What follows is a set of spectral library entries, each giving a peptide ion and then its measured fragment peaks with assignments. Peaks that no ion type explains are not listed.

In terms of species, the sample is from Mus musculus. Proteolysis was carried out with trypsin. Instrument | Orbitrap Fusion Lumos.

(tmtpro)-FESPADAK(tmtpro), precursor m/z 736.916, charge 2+
* 120.0807: 45 [imm(F)]
* 284.1235: 49 [internal-PAD]
* 305.2133: 508 [intact tag]
* 424.2860: 258 [a1]
* 451.3183: 476 [y1]
* 452.2816: 582 [b1]
* 522.3556: 999 [y2]
* 553.3295: 113 [a2]
* 581.3227: 621 [b2]
* 637.3818: 272 [y3]
* 640.3586: 175 [a3]
* 668.3552: 582 [b3]
* 708.4185: 84 [y4]
* 805.4706: 909 [y5]
* 836.4426: 93 [b5]
* 874.4885: 53 [y6-H2O]
* 892.5011: 374 [y6]
* 951.4699: 767 [b6]
* 1004.5219: 59 [y7-NH3]
* 1021.5427: 193 [y7]
* 1022.5117: 186 [b7]
Assignment confidence: 0.99

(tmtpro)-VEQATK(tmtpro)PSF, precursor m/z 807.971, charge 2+
* 305.2144: 999 [intact tag]
* 350.1703: 88 [y3]
* 376.2874: 233 [a1]
* 404.2830: 789 [b1]
* 533.3256: 531 [b2]
* 605.3962: 92 [internal-ATK(tmtpro)]
* 661.3835: 446 [b3]
* 704.4309: 84 [a4]
* 725.4308: 95 [b8++]
* 732.4219: 432 [b4]
* 782.4713: 362 [y4]
* 799.4515: 214 [parent-NH3++]
* 815.4554: 183 [b5-H2O]
* 833.4688: 438 [b5]
* 883.5227: 205 [y5]
* 954.5592: 194 [y6]
* 1211.6561: 201 [y8]
* 1237.7758: 232 [a6]
* 1265.7714: 864 [b6]
Assignment confidence: 0.99